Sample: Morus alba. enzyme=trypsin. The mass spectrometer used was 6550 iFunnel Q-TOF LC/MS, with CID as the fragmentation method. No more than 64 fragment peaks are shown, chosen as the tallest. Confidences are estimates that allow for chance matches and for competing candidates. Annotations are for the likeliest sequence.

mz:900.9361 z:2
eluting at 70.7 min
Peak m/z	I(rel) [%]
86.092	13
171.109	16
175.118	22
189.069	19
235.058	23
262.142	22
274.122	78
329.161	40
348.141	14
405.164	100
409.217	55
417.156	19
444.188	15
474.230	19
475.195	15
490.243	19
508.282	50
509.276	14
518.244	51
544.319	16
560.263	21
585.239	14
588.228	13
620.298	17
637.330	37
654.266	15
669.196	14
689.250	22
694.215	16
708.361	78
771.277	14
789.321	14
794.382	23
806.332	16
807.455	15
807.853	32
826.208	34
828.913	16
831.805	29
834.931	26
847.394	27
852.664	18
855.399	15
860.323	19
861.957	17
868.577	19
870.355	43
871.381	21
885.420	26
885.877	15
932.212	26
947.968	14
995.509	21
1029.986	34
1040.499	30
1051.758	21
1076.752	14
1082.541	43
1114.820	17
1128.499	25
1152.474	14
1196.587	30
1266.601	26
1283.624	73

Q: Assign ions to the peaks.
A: 175.12 is y1, 409.22 is y3, 508.28 is y4, 637.33 is y5, 708.36 is y6, 995.51 is y9, 1082.54 is y10, 1196.59 is y11, 1283.62 is y12, 274.12 is b3, 405.16 is b4, 518.24 is b5, 620.30 is y5-NH3, 1266.60 is y12-NH3, 789.32 is b8-NH3, 235.06 is internal-CM, 348.14 is internal-CMI

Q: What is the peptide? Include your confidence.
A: {"AVCMISNSTSVAEVFSR": "99%"}

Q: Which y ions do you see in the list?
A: y1, y3, y4, y5, y6, y9, y10, y11 and y12.